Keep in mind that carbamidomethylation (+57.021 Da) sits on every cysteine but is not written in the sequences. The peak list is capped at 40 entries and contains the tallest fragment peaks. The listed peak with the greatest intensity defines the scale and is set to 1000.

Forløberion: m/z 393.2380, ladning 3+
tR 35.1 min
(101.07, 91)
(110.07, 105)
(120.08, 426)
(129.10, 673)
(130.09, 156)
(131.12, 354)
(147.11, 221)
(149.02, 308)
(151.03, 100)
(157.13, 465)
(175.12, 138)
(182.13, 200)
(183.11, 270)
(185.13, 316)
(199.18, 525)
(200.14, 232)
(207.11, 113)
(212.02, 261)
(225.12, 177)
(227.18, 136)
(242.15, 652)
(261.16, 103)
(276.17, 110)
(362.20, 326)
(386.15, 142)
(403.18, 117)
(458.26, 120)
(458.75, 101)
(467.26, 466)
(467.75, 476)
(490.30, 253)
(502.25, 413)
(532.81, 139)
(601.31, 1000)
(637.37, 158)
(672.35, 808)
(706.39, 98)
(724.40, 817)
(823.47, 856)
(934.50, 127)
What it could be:
  ILQVSFKTNK (firm)
Modifications: none
Precursor mass error: +4.7 ppm
Intensity explained: 54%
Bonds covered: 9 of 9
Protein: ELAV-like protein 1 (ELAVL1, Q15717)
Residues: 314-323
Neutral mass: 1176.692 Da
Residues whose order the peaks leave open: none
Labelled peaks:
* 101.07 = Imm-Q
* 120.08 = Imm-F
* 129.10 = y1-H2O
* 130.09 = y1-NH3
* 147.11 = y1
* 199.18 = a2
* 227.18 = b2
* 242.15 = internal LQ
* 261.16 = y2
* 276.17 = internal FK
* 362.20 = y3
* 467.26 = y8-H2O++
* 467.75 = y8-NH3++
* 490.30 = y4
* 532.81 = y9++
* 637.37 = y5
* 706.39 = y6-H2O
* 724.40 = y6
* 823.47 = y7
* 934.50 = y8-NH3

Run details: The biological source of the sample is Homo sapiens. Sample details: strain: HEK293; material: cells; fraction: 14. Enzyme used for proteolysis: trypsin. Fragmentation technique: HCD.